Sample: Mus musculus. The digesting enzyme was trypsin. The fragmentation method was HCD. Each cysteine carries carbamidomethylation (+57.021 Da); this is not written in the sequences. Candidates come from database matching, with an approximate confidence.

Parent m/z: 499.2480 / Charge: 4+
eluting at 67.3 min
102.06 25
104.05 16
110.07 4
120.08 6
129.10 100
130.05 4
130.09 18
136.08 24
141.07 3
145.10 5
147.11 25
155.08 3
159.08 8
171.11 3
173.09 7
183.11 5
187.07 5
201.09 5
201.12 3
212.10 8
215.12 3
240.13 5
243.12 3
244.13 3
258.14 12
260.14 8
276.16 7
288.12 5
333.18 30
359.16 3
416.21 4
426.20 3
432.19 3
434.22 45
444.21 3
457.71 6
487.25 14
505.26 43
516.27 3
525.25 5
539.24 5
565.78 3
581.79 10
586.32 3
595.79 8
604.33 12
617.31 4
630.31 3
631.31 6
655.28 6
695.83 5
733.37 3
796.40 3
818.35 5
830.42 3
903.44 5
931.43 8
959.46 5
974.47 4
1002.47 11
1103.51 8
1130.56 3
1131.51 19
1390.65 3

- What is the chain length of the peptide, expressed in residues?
  17 residues long.

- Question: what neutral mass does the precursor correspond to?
  1992.963 Da; that is (m/z − 1.00728) times 4.

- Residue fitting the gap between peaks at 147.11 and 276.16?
  The gap is 129.05, which matches glutamate (E), residue mass 129.04.

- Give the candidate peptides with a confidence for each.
  MKGDYYRYLAEVATGEK
Probability correct: 99%
Other candidates: none found

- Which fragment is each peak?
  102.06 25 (imm(E))
104.05 16 (imm(M))
110.07 4 (?)
120.08 6 (?)
129.10 100 (y1-H2O)
130.05 4 (?)
130.09 18 (y1-NH3)
136.08 24 (imm(Y))
141.07 3 (int. TG-H2O)
145.10 5 (int. AT-CO)
147.11 25 (y1)
155.08 3 (int. AT-H2O)
159.08 8 (int. TG)
171.11 3 (int. VA)
173.09 7 (int. AT)
183.11 5 (?)
187.07 5 (int. GE)
201.09 5 (int. AE)
201.12 3 (?)
212.10 8 (?)
215.12 3 (?)
240.13 5 (?)
243.12 3 (b2-NH3)
244.13 3 (y5-H2O++)
258.14 12 (y2-H2O)
260.14 8 (b2)
276.16 7 (y2)
288.12 5 (int. TGE)
333.18 30 (y3)
359.16 3 (int. ATGE)
416.21 4 (y4-H2O)
426.20 3 (?)
432.19 3 (b4)
434.22 45 (y4)
444.21 3 (?)
457.71 6 (b7++)
487.25 14 (y5-H2O)
505.26 43 (y5)
516.27 3 (?)
525.25 5 (?)
539.24 5 (b8++)
565.78 3 (?)
581.79 10 (?)
586.32 3 (y6-H2O)
595.79 8 (b9++)
604.33 12 (y6)
617.31 4 (?)
630.31 3 (?)
631.31 6 (b10++)
655.28 6 (?)
695.83 5 (b11++)
733.37 3 (y7)
796.40 3 (?)
818.35 5 (?)
830.42 3 (?)
903.44 5 (?)
931.43 8 (?)
959.46 5 (?)
974.47 4 (?)
1002.47 11 (?)
1103.51 8 (?)
1130.56 3 (?)
1131.51 19 (?)
1390.65 3 (b11)

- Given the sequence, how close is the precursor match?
  Calculation gives m/z 499.2477, hence an error of +0.7 ppm.